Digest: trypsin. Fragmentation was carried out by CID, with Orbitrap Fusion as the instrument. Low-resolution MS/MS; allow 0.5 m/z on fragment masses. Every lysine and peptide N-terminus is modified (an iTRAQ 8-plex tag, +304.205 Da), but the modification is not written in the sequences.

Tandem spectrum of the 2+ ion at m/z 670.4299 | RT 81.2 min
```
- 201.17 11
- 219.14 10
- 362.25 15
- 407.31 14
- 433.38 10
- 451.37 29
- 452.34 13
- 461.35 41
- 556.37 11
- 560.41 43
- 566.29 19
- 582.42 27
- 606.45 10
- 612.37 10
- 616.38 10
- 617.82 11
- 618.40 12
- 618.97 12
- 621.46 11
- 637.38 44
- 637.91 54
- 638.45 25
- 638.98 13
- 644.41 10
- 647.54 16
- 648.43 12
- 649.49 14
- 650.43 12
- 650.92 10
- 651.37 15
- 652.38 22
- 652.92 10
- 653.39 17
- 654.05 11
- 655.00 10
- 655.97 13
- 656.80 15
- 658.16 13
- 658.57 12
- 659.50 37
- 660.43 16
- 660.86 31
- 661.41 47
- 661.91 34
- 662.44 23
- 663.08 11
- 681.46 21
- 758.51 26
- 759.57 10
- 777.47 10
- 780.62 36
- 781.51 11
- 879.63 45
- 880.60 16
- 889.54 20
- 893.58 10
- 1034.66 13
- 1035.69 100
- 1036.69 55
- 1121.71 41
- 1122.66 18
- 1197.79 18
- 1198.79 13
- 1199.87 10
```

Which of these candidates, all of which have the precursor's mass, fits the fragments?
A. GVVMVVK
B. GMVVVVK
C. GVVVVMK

Final answer: C, GVVVVMK.

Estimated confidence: almost certain, 99%
Identified fragments:
y1 451.37
y2 582.42
y3 681.46
y4 780.62
y5 879.63
b1 362.25
b2 461.35
b3 560.41
b4 659.50
b5 758.51
b6 889.54
a2 or y1-H2O 433.38
precursor-H2O++ 661.41
b4 isotope 660.43
b5 isotope 759.57
y4 isotope 781.51
y5 isotope 880.60